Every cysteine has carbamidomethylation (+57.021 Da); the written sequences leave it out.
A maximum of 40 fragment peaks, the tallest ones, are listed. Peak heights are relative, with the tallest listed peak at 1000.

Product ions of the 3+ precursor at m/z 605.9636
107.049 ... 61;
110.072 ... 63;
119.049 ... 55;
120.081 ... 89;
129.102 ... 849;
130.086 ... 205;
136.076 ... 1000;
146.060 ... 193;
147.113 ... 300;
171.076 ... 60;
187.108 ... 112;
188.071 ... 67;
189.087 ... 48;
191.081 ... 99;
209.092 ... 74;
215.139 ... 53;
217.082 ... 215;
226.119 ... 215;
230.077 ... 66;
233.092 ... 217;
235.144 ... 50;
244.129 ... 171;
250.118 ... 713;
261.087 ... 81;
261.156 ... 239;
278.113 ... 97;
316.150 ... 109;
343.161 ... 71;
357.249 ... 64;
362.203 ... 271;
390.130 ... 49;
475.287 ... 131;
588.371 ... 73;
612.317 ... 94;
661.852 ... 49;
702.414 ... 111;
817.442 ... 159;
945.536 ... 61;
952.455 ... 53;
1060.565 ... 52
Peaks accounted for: y1 (147.113), y2 (261.156), y3 (362.203), y4 (475.287), y5 (588.371), y6 (702.414), y7 (817.442), y8 (945.536), y9 (1060.565), y10²⁺ (612.317), y11²⁺ (661.852), b2 (278.113), y1-H2O (129.102), y1-NH3 (130.086), y2-NH3 (244.129), b2-NH3 (261.087), a2 (250.118), int. TD-CO (189.087), int. LT (215.139), int. TD (217.082), int. N(+0.98)N (230.077), int. TDV (316.150), int. N(+0.98)NL (343.161), imm Y (136.076)
Peptide matches:
1. NYTDVYDKN(+0.98)NLLTNK	90%
2. NYTDVYDKNN(+0.98)LLTNK	5%
Positional isomers that this scan does not fully resolve.
PTMs: deamidation on N9 | Theoretical neutral mass: 1814.8687 Da | Error: +0.2 ppm | Share of listed intensity explained: 77% | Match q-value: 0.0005 | Measured neutral mass: 1814.869 Da | Order not fixed by the main ion series: N1-Y2, T3-D4

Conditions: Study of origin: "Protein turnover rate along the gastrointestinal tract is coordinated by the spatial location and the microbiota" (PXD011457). Taxonomy: Mus musculus. Sample details: fraction: SAX fraction pH 3. Cleavage enzyme: trypsin. Fragmented by HCD.